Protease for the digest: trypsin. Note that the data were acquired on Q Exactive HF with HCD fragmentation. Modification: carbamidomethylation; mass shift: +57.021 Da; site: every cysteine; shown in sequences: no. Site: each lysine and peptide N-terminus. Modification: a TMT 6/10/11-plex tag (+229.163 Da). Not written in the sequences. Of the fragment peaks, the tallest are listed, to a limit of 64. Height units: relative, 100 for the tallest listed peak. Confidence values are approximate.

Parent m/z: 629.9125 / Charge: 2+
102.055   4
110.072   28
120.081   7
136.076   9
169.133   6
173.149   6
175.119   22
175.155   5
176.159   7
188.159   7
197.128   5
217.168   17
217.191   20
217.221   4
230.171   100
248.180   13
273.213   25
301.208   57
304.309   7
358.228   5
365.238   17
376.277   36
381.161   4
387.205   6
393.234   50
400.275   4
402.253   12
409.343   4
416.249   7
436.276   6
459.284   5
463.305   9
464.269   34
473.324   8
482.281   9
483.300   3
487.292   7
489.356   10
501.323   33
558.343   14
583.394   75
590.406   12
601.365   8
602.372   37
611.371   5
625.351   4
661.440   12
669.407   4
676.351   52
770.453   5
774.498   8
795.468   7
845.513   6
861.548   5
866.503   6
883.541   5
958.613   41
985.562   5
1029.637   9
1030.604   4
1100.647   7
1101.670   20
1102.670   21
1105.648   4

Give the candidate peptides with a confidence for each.
1) APSIATIK [high]

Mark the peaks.
230.171 -> intact tag, 301.208 -> b1, 958.613 -> y7, 376.277 -> y1, 273.213 -> a1, 590.406 -> y3, 661.440 -> y4, 489.356 -> y2, 861.548 -> y6, 883.541 -> b7, 770.453 -> b6, 669.407 -> b5